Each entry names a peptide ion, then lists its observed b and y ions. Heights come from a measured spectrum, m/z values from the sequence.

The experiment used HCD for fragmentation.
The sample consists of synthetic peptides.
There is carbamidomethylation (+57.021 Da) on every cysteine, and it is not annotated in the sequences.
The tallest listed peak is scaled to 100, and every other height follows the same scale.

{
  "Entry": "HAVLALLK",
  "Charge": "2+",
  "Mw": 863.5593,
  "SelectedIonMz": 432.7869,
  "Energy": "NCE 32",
  "mass": [147.1128, 209.1033, 260.1969, 308.1717, 373.2809, 421.2558, 444.3181, 492.2929, 557.4021, 605.3770, 656.4705, 718.4610, 727.5076],
  "intensity": [100, 44, 26, 11, 6, 16, 6, 44, 5, 78, 17, 4, 26],
  "annotation": ["y1+", "b2+", "y2+", "b3+", "y3+", "b4+", "y4+", "b5+", "y5+", "b6+", "y6+", "b7+", "y7+"]
}

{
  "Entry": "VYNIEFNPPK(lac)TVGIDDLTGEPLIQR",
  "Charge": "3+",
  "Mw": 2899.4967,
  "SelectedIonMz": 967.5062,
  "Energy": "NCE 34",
  "mass": [175.1190, 263.1390, 303.1775, 313.7029, 377.1819, 416.2616, 490.2660, 529.3456, 619.3086, 626.3984, 755.4410, 766.3770, 766.3932, 812.4625, 880.4199, 913.5101, 962.5229, 977.4727, 1011.0493, 1026.5942, 1141.6050, 1141.6212, 1256.6481, 1274.6416, 1369.7322, 1426.7537, 1525.8220, 1626.8698],
  "intensity": [33, 12, 17, 2, 38, 9, 10, 5, 9, 100, 11, 3, 3, 76, 9, 78, 4, 24, 40, 21, 22, 22, 40, 3, 6, 30, 8, 7],
  "annotation": ["y1+", "b2+", "y2+", "y5++", "b3+", "y3+", "b4+", "y4+", "b5+", "y5+", "y6+", "b6+", "b13++", "y7+", "b7+", "y8+", "y17++", "b8+", "y18++", "y9+", "y20++", "y10+", "y11+", "b10+", "y12+", "y13+", "y14+", "y15+"]
}

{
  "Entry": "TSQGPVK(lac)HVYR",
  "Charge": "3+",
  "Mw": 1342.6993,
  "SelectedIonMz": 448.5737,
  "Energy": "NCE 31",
  "mass": [175.1190, 189.0870, 219.1290, 287.6584, 317.1456, 338.1823, 374.1670, 387.7165, 437.2507, 471.2198, 485.7771, 514.2878, 574.3096, 578.3171, 585.3011, 621.8331, 774.4257, 873.4941, 970.5469, 1027.5684],
  "intensity": [72, 62, 3, 23, 5, 59, 9, 35, 65, 1, 42, 100, 81, 6, 1, 11, 46, 7, 18, 16],
  "annotation": ["y1+", "b2+", "y3++", "y4++", "b3+", "y2+", "b4+", "y5++", "y3+", "b5+", "y7++", "y8++", "y4+", "y9++", "b10++", "y10++", "y5+", "y6+", "y7+", "y8+"]
}